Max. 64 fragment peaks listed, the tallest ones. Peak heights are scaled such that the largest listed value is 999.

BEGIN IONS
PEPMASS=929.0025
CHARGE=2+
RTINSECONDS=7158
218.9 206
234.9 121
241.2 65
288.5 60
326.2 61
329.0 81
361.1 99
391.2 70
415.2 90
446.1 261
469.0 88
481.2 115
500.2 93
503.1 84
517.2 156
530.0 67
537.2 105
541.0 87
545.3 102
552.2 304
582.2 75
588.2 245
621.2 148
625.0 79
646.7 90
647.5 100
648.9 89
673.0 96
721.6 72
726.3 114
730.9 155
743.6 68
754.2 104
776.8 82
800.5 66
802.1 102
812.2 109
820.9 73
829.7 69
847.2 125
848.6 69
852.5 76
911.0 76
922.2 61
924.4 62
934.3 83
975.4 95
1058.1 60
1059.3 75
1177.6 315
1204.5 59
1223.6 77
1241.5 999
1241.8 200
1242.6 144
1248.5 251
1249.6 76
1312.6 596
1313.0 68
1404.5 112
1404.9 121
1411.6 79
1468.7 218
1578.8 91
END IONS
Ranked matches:
1. M(+15.99)AGLGVAPAVM(+15.99)TPLLEVR - 90%
Mods: oxidation on M1 and oxidation on M11
Calculated mass: 1855.9900 Da
Mass error: +0.3 ppm
Explained intensity: 40%
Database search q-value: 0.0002
Protein match: Putative tyrosine-protein phosphatase H16_A0669 (H16_A0669, P40289)
Protein's organism: Cupriavidus necator
Measured neutral mass: 1855.990 Da
Matched peaks: y(6) at 726.3; y(9)^2 +VM(+15.99)T at 537.2; y(11) +PA at 1241.5; y(11)^2 at 621.2; y(12) +A at 1312.6; y(13) +V at 1411.6; y(14) +G at 1468.7; b(2) +M(+15.99)A at 218.9; b(5) +GLG at 446.1; b(6) +V at 545.3; y(11)-H2O at 1223.6; a(4) at 361.1; a(6) at 517.2; a(7) at 588.2

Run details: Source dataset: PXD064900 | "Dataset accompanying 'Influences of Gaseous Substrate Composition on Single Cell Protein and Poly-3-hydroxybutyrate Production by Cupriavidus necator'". The sample was obtained from Cupriavidus necator H16. Sample conditions: strain: H16 (ATCC 17699); material: cell pellet; medium: defined minimal medium DSM 55 modified. The sample was digested using trypsin. Acquisition was done on Orbitrap Fusion Lumos. Fragment masses are of low resolution, good to about 0.5 m/z.